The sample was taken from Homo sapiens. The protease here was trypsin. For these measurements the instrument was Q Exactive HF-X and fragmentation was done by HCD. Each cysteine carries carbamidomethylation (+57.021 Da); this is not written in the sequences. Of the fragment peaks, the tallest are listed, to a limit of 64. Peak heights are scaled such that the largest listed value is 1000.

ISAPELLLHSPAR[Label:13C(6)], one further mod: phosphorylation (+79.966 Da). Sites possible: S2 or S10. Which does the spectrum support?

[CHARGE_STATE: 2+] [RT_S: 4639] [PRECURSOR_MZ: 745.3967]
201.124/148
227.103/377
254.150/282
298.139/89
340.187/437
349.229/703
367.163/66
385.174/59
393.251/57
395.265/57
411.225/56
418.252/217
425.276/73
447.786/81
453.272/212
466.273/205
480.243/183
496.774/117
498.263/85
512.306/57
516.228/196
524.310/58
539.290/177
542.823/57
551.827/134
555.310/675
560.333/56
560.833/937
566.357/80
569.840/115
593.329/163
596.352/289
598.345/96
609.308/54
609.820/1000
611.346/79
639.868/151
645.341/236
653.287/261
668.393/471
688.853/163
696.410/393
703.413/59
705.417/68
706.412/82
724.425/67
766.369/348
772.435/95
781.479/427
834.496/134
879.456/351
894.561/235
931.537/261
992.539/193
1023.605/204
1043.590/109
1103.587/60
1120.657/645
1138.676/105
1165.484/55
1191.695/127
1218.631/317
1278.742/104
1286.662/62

What is seen for y10++ at 609.820, y6+ at 766.369 and y7+ at 879.456 fits S10 and does not fit S2. It is on S10, making the peptide ISAPELLLHS[Phospho]PAR[Label:13C(6)].

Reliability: very strong, 99%
Peak annotations:
mz,ion
201.124,b2+
227.103,internal-PE
254.150,b3-H2O+
298.139,internal-APE
340.187,internal-PEL
349.229,y3+
385.174,internal-SAPE
411.225,internal-APEL
418.252,y4-H3PO4+
447.786,y8-H3PO4++
453.272,internal-PELL
480.243,b5-H2O+
496.774,y8++
512.306,y9-H3PO4++
516.228,y4+
555.310,y5-H3PO4+
560.833,y10-H3PO4++
566.357,internal-PELLL
593.329,b6-H2O+
596.352,y11-H3PO4++
609.820,y10++
611.346,b6+
639.868,y12-H3PO4++
645.341,y11++
653.287,y5+
668.393,y6-H3PO4+
688.853,y12++
696.410,precursor-H3PO4++
703.413,internal-PELLLH
706.412,b7-H2O+
724.425,b7+
766.369,y6+
781.479,y7-H3PO4+
879.456,y7+
894.561,y8-H3PO4+
992.539,y8+
1023.605,y9-H3PO4+
1043.590,b10-H3PO4+
1120.657,y10-H3PO4+
1191.695,y11-H3PO4+
1218.631,y10+